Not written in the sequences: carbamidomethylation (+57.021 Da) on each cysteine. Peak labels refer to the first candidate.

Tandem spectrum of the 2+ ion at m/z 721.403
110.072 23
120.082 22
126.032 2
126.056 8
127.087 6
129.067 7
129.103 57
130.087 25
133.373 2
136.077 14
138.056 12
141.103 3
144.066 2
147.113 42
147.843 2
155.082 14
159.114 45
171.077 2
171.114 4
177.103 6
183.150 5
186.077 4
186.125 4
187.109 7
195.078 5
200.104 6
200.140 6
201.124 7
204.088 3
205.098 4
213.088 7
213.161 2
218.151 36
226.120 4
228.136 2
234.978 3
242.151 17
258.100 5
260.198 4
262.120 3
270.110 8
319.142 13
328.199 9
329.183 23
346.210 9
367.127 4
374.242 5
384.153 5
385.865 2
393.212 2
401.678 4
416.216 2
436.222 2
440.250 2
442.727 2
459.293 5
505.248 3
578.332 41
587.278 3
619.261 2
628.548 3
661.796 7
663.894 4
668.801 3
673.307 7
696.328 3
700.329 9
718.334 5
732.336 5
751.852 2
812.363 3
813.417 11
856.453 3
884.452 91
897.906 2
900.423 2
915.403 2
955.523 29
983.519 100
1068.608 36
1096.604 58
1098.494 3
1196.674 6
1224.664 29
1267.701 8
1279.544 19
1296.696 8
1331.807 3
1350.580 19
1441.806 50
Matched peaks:
- y1 +K, 147.113
- y2 +A, 218.151
- y3 +Q, 346.210
- y4 +L, 459.293
- y12++, 663.894
- b6, 700.329
- b7 +I, 813.417
- b8 +A, 884.452
- b8++, 442.727
- b9 +V, 983.519
- b10 +L, 1096.604
- b11 +Q, 1224.664
- y1-H2O, 129.103
- y1-NH3, 130.087
- y2-H2O, 200.140
- y2-NH3, 201.124
- y3-H2O, 328.199
- y3-NH3, 329.183
- a8, 856.453
- a9, 955.523
- a10, 1068.608
- a11, 1196.674
- prec, 1441.806
- AV internal, 171.114
- QA internal, 200.104
- VL internal, 213.161
- LQ internal, 242.151
Top hit: DALRDEIAVLQAK
Assignment confidence: 0.99
Other contenders: none in contention
Modified residues: none
Elemental formula: C62H108N18O21
Theoretical neutral mass: 1440.7936 Da
Explained intensity: 61%
Bonds covered: 8 of 12
Neutral mass: 1440.791 Da
Residues the ladder does not order: A2-E6

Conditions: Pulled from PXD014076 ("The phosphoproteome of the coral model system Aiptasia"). Sample origin: Exaiptasia diaphana. Sample details: material: whole anemones; extract: TiO2 phosphopeptide enrichment after high pH fractionation. The peptides come from proteins digested with trypsin. Processing: isotope clusters collapsed and converted to charge 1; other peaks left as measured.